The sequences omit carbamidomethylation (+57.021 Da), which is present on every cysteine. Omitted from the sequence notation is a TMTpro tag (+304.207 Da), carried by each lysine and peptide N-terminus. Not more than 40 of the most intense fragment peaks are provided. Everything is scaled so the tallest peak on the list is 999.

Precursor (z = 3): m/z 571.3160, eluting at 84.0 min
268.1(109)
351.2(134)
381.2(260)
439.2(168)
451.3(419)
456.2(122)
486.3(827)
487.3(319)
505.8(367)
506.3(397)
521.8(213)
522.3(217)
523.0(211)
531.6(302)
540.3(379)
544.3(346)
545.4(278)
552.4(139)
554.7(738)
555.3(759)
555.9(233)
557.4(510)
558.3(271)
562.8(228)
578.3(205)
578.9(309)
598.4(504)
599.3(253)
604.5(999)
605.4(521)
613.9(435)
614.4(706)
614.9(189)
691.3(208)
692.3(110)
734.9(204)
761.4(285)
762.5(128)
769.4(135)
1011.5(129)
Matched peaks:
ion	m/z
b2	604.5
y4	486.3
y10++	554.7
b2 isotope	605.4
y5	557.4
b8++	613.9
y9++	506.3
y4 isotope	487.3
b6++	521.8
b7++	578.3
b11++	769.4
y9	1011.5
Shortlist: {"WLPPEDLAPVDR": "highly likely, 90%"}
Theoretical neutral mass: 1710.9266 Da | Precursor error: -0.2 ppm | Cleavages seen: 6 of 11 | Neutral mass: 1710.926 Da | Residues the ladder does not order: W1-L2, P4-D6, P9-D11

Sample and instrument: Species sampled: Streptomyces formicae. Digestion was done with trypsin. These are CID spectra acquired on Orbitrap Eclipse. The fragment scans are low resolution (about ±0.5 m/z).